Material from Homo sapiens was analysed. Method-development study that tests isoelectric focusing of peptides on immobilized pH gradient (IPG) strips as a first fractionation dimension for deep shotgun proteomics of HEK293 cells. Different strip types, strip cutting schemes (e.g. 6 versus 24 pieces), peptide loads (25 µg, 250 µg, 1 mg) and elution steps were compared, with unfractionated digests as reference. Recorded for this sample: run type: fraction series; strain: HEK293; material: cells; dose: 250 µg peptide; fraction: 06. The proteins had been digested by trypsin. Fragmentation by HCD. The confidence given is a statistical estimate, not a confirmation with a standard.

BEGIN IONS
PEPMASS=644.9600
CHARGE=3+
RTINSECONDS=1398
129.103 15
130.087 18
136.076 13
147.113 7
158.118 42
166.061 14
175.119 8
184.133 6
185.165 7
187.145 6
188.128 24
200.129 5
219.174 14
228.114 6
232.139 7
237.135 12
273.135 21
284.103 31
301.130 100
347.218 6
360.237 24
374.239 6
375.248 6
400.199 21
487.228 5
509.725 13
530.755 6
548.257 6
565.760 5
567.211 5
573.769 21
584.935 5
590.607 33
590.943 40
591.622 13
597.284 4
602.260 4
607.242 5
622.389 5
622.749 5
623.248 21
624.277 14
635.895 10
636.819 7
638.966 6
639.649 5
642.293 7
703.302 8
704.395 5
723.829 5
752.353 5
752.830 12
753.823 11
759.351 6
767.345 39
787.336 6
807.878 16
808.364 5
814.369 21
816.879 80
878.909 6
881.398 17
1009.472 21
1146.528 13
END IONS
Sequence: YHVSYHHQEYNDGRK 99%
Matched intensity: 56% | Species: Homo sapiens | Precursor neutral mass: 1931.858 Da | Order not fixed by the main ion series: Q8-D12, G13-R14
Fragment ions: 129.103 [y1-H2O] | 130.087 [y1-NH3] | 136.076 [immonium Y] | 147.113 [y1] | 237.135 [internal HV] | 273.135 [a2] | 301.130 [b2] | 360.237 [y3] | 400.199 [b3] | 487.228 [b4] | 573.769 [y9++] | 590.607 [y14+++] | 590.943 [y14+++ M+1] | 638.966 [precursor-H2O+++] | 642.293 [y10++] | 723.829 [y11++] | 767.345 [y12++] | 807.878 [y13-H2O++] | 808.364 [y13-NH3++] | 816.879 [y13++] | 1009.472 [y8] | 1146.528 [y9]